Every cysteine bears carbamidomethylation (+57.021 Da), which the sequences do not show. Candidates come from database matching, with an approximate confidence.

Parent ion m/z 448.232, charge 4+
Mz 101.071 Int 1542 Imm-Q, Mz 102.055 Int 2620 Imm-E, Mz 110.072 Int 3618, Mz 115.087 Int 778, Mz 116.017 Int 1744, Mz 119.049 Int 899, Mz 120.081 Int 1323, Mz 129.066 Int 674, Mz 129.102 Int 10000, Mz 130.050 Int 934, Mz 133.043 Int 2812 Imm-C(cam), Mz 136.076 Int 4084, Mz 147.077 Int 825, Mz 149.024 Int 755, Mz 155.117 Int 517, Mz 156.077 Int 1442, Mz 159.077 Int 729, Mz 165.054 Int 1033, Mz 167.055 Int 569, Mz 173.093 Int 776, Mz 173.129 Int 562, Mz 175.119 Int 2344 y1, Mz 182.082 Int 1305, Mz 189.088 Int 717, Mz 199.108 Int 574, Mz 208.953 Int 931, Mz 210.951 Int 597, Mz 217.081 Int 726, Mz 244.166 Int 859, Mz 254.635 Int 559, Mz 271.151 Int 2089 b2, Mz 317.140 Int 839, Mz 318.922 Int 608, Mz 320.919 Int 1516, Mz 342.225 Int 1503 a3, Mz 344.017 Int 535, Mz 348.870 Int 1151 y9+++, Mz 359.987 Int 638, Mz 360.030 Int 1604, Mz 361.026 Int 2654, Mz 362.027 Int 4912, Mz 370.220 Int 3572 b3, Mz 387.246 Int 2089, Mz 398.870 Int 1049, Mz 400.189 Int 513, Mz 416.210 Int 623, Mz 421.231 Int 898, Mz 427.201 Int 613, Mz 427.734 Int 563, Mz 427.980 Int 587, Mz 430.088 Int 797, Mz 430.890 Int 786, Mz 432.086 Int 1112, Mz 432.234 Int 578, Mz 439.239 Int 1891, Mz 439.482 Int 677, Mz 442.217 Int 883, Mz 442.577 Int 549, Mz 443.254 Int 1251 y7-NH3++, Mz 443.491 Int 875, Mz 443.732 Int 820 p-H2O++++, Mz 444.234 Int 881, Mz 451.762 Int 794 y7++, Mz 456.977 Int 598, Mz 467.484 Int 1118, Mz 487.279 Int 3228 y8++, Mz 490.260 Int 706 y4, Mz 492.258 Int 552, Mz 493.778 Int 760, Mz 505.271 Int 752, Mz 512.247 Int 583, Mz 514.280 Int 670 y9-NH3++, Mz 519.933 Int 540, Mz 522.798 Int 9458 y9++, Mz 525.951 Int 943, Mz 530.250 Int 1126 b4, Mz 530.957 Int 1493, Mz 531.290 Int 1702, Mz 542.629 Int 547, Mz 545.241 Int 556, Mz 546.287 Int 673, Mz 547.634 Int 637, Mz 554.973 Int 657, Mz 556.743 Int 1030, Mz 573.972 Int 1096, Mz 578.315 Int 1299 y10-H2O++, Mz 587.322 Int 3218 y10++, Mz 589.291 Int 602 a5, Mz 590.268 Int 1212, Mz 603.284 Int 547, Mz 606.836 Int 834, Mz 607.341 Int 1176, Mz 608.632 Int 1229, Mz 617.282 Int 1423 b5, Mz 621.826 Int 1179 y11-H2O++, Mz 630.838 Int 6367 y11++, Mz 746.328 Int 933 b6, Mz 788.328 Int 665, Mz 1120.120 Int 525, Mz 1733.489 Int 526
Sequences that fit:
1. RNVCSEAAQKRSLDR (confidence 0.99)
PTMs: only the fixed ones | Calculated monoisotopic mass: 1788.9013 Da | Matched intensity: 37% | Cleavages seen: 9 of 14 | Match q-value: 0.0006

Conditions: The biological source of the sample is Homo sapiens. The sample: material: prefrontal cortex, sarkosyl-insoluble filament extract; clinical group: FTLD-TDP type C; extract: sarkosyl-insoluble, chymotrypsin digest; fraction: 2. Proteins were digested with chymotrypsin. These are HCD spectra acquired on Q Exactive Plus.